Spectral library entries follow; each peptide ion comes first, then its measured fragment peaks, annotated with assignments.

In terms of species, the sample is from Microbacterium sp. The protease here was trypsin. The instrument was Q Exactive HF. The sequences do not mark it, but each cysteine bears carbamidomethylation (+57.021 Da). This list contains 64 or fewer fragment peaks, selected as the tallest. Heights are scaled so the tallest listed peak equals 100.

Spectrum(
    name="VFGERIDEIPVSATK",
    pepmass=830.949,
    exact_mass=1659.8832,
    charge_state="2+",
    peakList=[(1532.79, 5), (1514.77, 13), (1496.78, 4, "b14-H2O"), (1486.78, 5), (1470.76, 5), (1414.72, 4), (1413.74, 25, "b13"), (1395.73, 1, "b13-H2O"), (1385.74, 16, "a13"), (1342.69, 13, "b12"), (1324.68, 4, "b12-H2O"), (1314.69, 2), (1255.67, 28, "b11"), (1227.67, 19, "a11"), (1190.58, 4), (1156.59, 2, "b10"), (1072.59, 4, "y10"), (1059.55, 100, "b9"), (1043.52, 7), (1031.54, 9, "a9"), (960.49, 2), (959.51, 1, "y9"), (946.46, 49, "b8"), (928.47, 2), (918.47, 3, "a8"), (844.47, 8, "y8"), (821.94, 2, "p-H2O(2+)"), (817.42, 23, "b7"), (715.44, 6, "y7"), (602.35, 52, "y6"), (589.31, 5, "b5"), (584.34, 6, "y6-H2O"), (554.32, 6), (505.30, 2, "y5"), (456.24, 5, "int PVSAT"), (438.23, 2), (406.23, 41, "y4"), (388.22, 6, "y4-H2O"), (355.20, 5, "int PVSA"), (337.19, 9), (327.20, 1), (319.24, 1), (319.20, 19, "y3"), (284.16, 13, "int PVS"), (283.18, 1), (266.15, 21, "int PVS-H2O"), (260.12, 5, "int SAT"), (248.16, 52, "y2"), (247.15, 2, "b2"), (230.15, 14, "y2-H2O"), (219.15, 9, "a2"), (214.12, 1), (213.17, 1), (212.14, 3), (197.13, 13, "int PV"), (187.11, 2, "int VS"), (175.12, 5), (169.13, 14, "int PV-CO"), (159.08, 3, "int SA"), (147.11, 31, "y1"), (147.10, 2), (130.09, 19, "y1-NH3"), (129.10, 29, "y1-H2O"), (120.08, 7, "Imm-F")]
)
Probability: 0.99

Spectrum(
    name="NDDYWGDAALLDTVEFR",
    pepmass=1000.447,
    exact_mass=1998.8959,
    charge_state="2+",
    peakList=[(1500.76, 21), (1492.75, 58, "y13"), (1429.71, 27), (1342.69, 22), (1306.67, 100, "y12"), (1249.65, 22, "y11"), (1229.61, 50), (1213.66, 18), (1156.63, 15), (1134.62, 36, "y10"), (1098.57, 53), (1063.58, 48, "y9"), (992.54, 37, "y8"), (951.49, 58), (914.00, 18), (913.51, 12), (913.01, 10), (894.48, 22), (879.46, 34, "y7"), (854.44, 16), (766.37, 27, "y6"), (725.39, 16), (694.25, 10, "b5"), (651.35, 33, "y5"), (612.31, 28), (611.31, 24), (587.37, 12), (586.37, 11), (579.31, 12), (573.26, 12), (555.24, 17), (508.17, 17, "b4"), (499.22, 13), (498.22, 13), (484.20, 18), (480.18, 9), (472.21, 9), (451.23, 13, "y3"), (413.17, 16), (401.17, 15), (373.13, 15), (371.19, 9), (369.18, 11), (345.14, 10), (345.10, 71, "b3"), (331.20, 14), (322.19, 25, "y2"), (302.10, 15), (298.14, 18), (274.10, 18), (258.11, 13), (244.17, 14), (230.08, 69, "b2"), (229.12, 12, "int LD"), (211.11, 10), (203.07, 11), (201.12, 38, "int TV"), (201.09, 13), (199.14, 9), (187.07, 10, "int DA"), (183.11, 18, "int TV-H2O"), (175.12, 33, "y1"), (171.15, 19), (159.09, 29, "Imm-W")]
)
Probability: 0.90

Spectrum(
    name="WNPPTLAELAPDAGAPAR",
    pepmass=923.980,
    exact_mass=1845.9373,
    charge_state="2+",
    peakList=[(1867.91, 13), (1696.81, 54), (1546.81, 49, "y16"), (1527.69, 19), (1526.74, 34), (1449.76, 61, "y15"), (1397.70, 14), (1352.70, 22, "y14"), (1312.57, 14), (1311.59, 46), (1290.66, 37), (1268.63, 37), (1251.66, 21, "y13"), (1198.57, 38), (1197.59, 22), (1140.55, 14), (1138.58, 60, "y12"), (1103.57, 22), (1086.47, 89), (1067.54, 57, "y11"), (1041.50, 57), (1032.53, 22), (1015.43, 49), (1005.52, 18), (938.50, 43, "y10"), (912.45, 19), (884.40, 35), (825.42, 86, "y9"), (799.37, 44), (793.44, 35), (773.91, 45, "y16(2+)"), (754.39, 100, "y8"), (722.41, 17), (684.34, 39), (609.33, 18), (555.30, 38), (542.30, 80, "y6"), (480.28, 21, "int PPTLA"), (441.21, 13), (429.20, 14), (409.24, 16, "int PPTL"), (384.19, 17), (326.18, 12, "y3-NH3"), (316.11, 13), (313.15, 47), (301.13, 65, "b2"), (296.16, 34, "int PPT"), (295.14, 17), (284.10, 38, "b2-NH3"), (278.15, 13, "int PPT-H2O"), (262.08, 13), (245.08, 13), (226.12, 38, "int GAP"), (214.10, 23), (212.89, 22), (212.10, 61), (201.12, 24), (175.12, 54, "y1"), (173.13, 55), (171.11, 46), (167.08, 19), (159.09, 43, "Imm-W"), (143.12, 18), (129.10, 22)]
)
Probability: 0.99

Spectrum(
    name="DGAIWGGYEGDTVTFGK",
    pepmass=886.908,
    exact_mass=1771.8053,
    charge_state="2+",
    peakList=[(1416.64, 50, "y13"), (1230.57, 67, "y12"), (1173.54, 14, "y11"), (824.42, 15, "y8"), (652.36, 14, "y6"), (600.28, 11, "b6"), (452.25, 14, "y4"), (392.18, 14), (357.18, 12, "b4"), (329.18, 37, "a4"), (244.09, 100, "b3"), (232.89, 9), (216.10, 44, "a3"), (204.13, 15, "y2"), (173.06, 44, "b2"), (159.09, 33, "Imm-W"), (136.08, 38, "Imm-Y"), (129.10, 36, "y1-H2O")]
)
Probability: 0.99

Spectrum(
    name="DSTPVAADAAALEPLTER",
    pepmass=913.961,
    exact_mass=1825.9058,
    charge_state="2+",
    peakList=[(1524.81, 45), (1396.93, 14), (1328.70, 100), (1327.70, 17, "y13"), (1257.65, 72), (1256.62, 16), (1186.61, 76), (1185.62, 24, "y11"), (1071.59, 44), (1070.58, 21, "y10"), (1000.55, 59), (999.55, 24, "y9"), (980.77, 13), (928.51, 59, "y8"), (858.47, 44), (857.47, 39, "y7"), (744.39, 22, "y6"), (615.35, 81, "y5"), (539.24, 13), (454.23, 56, "int PVAAD"), (286.10, 25, "b3-H2O"), (272.17, 54), (268.17, 57, "int PVA"), (197.13, 83), (175.12, 55, "y1"), (169.13, 75), (159.09, 18)]
)
Probability: 0.99